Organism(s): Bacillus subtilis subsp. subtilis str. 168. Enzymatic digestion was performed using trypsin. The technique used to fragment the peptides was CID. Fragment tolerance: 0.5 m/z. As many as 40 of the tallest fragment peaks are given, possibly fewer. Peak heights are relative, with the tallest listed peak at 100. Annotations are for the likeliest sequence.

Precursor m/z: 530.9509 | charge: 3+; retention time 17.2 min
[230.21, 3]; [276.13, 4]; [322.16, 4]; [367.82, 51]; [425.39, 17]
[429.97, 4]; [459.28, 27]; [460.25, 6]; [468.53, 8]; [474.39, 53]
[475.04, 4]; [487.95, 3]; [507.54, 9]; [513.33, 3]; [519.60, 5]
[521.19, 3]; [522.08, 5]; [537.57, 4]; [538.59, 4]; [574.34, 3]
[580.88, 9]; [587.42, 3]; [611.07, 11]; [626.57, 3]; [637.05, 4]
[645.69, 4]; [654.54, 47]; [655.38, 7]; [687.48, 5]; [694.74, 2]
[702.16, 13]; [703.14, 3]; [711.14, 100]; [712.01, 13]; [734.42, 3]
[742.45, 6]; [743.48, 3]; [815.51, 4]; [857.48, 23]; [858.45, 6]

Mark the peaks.
- 322.16: y2
- 459.28: y3
- 587.42: y4
- 734.42: y5
- 367.82: y5^2
- 425.39: y6^2
- 611.07: y9^2
- 654.54: y10^2
- 711.14: y11^2
- 474.39: y11^3
- 507.54: y12^3
- 742.45: b7
- 857.48: b8
- 702.16: y11-H2O^2
- 460.25: y3 13C
- 743.48: b7 13C
- 858.45: b8 13C

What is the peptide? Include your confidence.
AVLSKQDDFKHFR
Estimated confidence: very strong
Runners-up: none in contention

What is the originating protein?
Uncharacterized protein YkzS (ykzS, C0H405), residues 33 to 45.